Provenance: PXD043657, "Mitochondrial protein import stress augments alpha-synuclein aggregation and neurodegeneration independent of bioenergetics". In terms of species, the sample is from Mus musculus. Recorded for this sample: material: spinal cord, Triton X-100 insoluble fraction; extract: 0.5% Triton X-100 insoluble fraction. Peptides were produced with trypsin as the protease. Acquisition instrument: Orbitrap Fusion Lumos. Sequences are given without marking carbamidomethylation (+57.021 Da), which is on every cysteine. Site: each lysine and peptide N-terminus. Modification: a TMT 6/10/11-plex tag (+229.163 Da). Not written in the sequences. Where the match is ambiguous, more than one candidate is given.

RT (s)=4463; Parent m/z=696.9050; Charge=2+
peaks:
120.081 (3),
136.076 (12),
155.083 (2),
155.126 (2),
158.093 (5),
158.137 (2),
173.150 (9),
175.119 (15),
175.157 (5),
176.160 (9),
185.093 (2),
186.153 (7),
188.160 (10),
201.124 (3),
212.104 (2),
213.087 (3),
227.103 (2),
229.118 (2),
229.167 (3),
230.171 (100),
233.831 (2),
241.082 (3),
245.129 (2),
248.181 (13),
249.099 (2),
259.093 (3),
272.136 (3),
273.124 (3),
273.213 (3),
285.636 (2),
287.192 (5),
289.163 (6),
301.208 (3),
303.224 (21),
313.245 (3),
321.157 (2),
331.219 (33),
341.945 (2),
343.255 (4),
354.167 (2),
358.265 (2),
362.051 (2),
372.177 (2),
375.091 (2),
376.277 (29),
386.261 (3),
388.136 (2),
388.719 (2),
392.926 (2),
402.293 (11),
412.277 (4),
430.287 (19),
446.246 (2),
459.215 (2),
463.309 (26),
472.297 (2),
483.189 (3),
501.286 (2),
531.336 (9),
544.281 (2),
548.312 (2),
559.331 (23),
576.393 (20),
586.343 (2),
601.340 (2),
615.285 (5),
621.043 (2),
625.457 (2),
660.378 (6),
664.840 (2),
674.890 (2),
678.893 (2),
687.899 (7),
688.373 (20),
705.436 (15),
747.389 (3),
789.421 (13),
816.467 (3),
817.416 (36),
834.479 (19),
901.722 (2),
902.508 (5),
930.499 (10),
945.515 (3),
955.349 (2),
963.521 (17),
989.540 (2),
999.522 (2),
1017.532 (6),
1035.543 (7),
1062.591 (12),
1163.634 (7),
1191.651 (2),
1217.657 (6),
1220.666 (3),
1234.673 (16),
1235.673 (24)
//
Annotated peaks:
376.277  y1
463.309  y2
576.393  y3
705.436  y4
834.479  y5
963.521  y6
1062.591  y7
331.219  b1
430.287  b2
559.331  b3
688.373  b4
817.416  b5
930.499  b6
1017.532  b7
358.265  y1-H2O
816.467  y5-H2O
945.515  y6-H2O
412.277  b2-H2O
999.522  b7-H2O
303.224  a1
402.293  a2
531.336  a3
660.378  a4
789.421  a5
902.508  a6
989.540  a7
687.899  precursor-H2O++
201.124  int. LS
229.118  int. VE
241.082  int. EE-H2O
259.093  int. EE
354.167  int. EEL-H2O
372.177  int. EEL
388.136  int. EEE
230.171  intact tag
Possible identities:
  TVEEELSK [0.99]
Modifications: only the fixed ones | Chemical formula: C55[13C]8H107N11[15N]2O21 | Calculated monoisotopic mass: 1391.7914 Da | Backbone bonds with an ion: 7 of 7 | Protein's organism: Mus musculus | Neutral mass: 1391.795 Da